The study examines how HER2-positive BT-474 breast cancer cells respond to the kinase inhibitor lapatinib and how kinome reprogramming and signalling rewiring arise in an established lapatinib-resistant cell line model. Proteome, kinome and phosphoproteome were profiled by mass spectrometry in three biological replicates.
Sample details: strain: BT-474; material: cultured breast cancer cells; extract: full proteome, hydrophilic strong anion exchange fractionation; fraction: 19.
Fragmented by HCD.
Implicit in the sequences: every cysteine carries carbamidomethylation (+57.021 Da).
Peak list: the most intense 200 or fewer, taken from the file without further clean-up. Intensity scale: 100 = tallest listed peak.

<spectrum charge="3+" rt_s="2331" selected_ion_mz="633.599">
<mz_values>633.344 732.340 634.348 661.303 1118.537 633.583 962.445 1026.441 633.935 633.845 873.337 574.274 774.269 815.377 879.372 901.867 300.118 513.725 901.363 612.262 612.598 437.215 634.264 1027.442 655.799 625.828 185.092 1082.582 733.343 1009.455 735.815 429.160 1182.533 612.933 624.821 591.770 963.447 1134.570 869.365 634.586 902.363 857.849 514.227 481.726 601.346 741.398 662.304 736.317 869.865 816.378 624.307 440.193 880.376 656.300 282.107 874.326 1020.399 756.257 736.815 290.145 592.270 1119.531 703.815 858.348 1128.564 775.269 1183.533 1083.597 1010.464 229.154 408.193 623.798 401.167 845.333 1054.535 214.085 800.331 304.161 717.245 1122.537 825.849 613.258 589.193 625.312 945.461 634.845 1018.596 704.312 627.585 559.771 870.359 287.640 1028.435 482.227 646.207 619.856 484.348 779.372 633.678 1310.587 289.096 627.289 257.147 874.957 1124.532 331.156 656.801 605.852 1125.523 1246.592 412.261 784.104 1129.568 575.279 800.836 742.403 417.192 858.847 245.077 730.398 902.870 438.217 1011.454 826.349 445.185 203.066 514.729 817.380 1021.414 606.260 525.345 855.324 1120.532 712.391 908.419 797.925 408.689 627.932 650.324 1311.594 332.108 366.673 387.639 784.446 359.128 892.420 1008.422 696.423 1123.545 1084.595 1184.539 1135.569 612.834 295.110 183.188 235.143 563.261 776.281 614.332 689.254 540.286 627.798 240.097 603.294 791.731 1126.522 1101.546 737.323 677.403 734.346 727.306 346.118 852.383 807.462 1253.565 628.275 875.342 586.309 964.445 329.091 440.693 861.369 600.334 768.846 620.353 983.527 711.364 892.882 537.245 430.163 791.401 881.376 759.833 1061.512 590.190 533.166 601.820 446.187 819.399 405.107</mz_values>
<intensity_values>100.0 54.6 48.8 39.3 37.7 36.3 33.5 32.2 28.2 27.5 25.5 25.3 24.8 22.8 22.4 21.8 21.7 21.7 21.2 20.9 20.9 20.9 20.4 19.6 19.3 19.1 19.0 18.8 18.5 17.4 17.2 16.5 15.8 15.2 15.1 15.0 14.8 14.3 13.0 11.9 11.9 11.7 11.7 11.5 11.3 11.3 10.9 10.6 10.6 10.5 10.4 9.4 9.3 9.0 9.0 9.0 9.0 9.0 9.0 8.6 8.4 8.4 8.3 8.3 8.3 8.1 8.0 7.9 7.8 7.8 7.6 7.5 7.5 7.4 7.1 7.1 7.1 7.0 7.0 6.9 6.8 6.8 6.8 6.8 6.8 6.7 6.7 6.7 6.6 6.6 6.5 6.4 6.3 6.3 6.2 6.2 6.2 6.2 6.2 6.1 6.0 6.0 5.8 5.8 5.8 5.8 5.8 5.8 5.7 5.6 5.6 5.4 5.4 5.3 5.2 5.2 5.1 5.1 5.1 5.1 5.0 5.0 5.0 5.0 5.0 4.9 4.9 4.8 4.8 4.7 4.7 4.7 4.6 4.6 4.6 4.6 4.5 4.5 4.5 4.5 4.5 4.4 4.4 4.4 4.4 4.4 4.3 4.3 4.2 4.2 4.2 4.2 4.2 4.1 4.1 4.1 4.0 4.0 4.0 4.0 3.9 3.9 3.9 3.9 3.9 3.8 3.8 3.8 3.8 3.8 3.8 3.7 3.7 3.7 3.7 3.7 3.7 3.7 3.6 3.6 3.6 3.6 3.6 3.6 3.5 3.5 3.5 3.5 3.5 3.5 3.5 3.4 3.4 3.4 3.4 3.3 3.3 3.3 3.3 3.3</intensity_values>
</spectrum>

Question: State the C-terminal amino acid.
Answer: Arginine (R).

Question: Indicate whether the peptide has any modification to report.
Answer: Yes. Present: oxidation on M11.

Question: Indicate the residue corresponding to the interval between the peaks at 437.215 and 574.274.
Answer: A difference of 137.059 is observed; it matches histidine (H), residue mass 137.059.

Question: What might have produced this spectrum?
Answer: PSDECGAGVFM[+15.9949]ASHFDR
Confidence: 99%
Other candidates: n/a

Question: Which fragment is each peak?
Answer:
185.09  b2+
203.07  int SD
245.08  int DE
282.11  b3-H2O+
287.64  y4++
289.10  int CGA
290.15  y2+
295.11  int FM[+15.9949]
300.12  b3+
331.16  y5++
332.11  int SDE
346.12  int CGAG
366.67  y6++
401.17  a4+
405.11  int DEC
408.19  y7-CH4SO++
429.16  b4+
430.16  b4+ M+1
437.22  y3+
438.22  y3+ M+1
440.19  y7++
440.69  y7++ M+1
481.73  y8-CH4SO++
482.23  y8-CH4SO++ M+1
513.73  y8++
514.23  y8++ M+1
514.73  y8++ M+2
559.77  y10-CH4SO++
563.26  y9++
574.27  y4+
575.28  y4+ M+1
589.19  b5+
591.77  y10++
592.27  y10++ M+1
612.26  prec-CH4SO+++
612.60  prec-CH4SO+++ M+1
612.93  prec-CH4SO+++ M+2
623.80  y12-CH4SO++
627.29  y11++
646.21  b6+
655.80  y12++
656.30  y12++ M+1
656.80  y12++ M+2
661.30  y5+
662.30  y5+ M+1
689.25  a7+
703.82  y13-CH4SO++
704.31  y13-CH4SO++ M+1
717.25  b7+
727.31  y13-NH3++
732.34  y6+
733.34  y6+ M+1
734.35  y6+ M+2
735.82  y13++
736.32  y13++ M+1
736.82  y13++ M+2
737.32  y13++ M+3
756.26  b8-H2O+
774.27  b8+
775.27  b8+ M+1
800.33  y14++
800.84  y14++ M+1
815.38  y7-CH4SO+
816.38  y7-CH4SO+ M+1
817.38  y7-CH4SO+ M+2
825.85  y15-CH4SO++
826.35  y15-CH4SO++ M+1
855.32  b9-H2O+
857.85  y15++
858.35  y15++ M+1
858.85  y15++ M+2
861.37  y7-H2O+
869.37  y16-CH4SO++
869.87  y16-CH4SO++ M+1
873.34  b9+
879.37  y7+
880.38  y7+ M+1
881.38  y7+ M+2
901.36  y16++
901.87  y16++ M+1
902.36  y16++ M+2
902.87  y16++ M+3
962.45  y8-CH4SO+
963.45  y8-CH4SO+ M+1
964.45  y8-CH4SO+ M+2
1020.40  b10+
1026.44  y8+
1027.44  y8+ M+1
1061.51  y9-CH4SO+
1118.54  y10-CH4SO+
1119.53  y10-CH4SO+ M+1
1120.53  y10-CH4SO+ M+2
1182.53  y10+
1183.53  y10+ M+1
1184.54  y10+ M+2
1246.59  y12-CH4SO+
1253.57  y11+
1310.59  y12+
1311.59  y12+ M+1

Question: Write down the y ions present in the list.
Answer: y2, y3, y4, y5, y6, y7, y8, y9, y10, y11, y12, y13, y14, y15 and y16.